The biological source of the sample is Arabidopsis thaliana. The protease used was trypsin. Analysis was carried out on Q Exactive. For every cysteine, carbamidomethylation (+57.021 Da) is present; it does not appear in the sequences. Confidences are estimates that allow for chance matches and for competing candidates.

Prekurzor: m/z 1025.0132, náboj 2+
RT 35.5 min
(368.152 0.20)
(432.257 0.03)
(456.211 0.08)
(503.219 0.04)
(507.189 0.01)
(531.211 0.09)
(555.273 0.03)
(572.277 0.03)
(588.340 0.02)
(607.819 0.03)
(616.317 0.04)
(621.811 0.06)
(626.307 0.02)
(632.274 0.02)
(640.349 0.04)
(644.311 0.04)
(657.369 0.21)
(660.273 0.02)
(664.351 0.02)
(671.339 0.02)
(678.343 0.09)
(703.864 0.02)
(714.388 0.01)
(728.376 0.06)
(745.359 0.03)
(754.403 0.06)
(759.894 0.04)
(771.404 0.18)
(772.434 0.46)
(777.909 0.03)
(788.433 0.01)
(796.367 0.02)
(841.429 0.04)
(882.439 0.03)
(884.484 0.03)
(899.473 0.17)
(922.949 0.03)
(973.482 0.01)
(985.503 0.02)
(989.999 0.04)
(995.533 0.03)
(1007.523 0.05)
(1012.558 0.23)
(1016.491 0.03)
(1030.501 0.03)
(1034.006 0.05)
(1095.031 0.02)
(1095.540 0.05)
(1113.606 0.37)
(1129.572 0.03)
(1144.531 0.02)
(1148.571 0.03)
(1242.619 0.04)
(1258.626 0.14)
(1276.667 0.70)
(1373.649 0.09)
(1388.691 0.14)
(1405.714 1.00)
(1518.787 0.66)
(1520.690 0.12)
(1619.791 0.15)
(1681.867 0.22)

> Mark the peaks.
657.37 -> y6, 771.40 -> y7, 899.47 -> y8, 1012.56 -> y9, 1113.61 -> y10, 1276.67 -> y11, 1405.71 -> y12, 1518.79 -> y13, 759.89 -> y13^2, 1681.87 -> y14, 841.43 -> y14^2, 922.95 -> y15^2, 644.31 -> b5, 640.35 -> y6-17, 882.44 -> y8-17, 995.53 -> y9-17, 1388.69 -> y12-17, 626.31 -> b5-18, 616.32 -> a5, 1016.49 -> prec-17^2

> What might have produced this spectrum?
GFYYIEYTLQNPGEARK
Conf.: high, 99%
Probable second peptide in the scan: IVFKNNAGYPHNVVFDEDEIPSGVDVAK, 3+, precursor 1025.18. Ions: 588.34 -> y6, 1129.57 -> y11, 1258.63 -> y12, 1373.65 -> y13, 1619.79 -> y15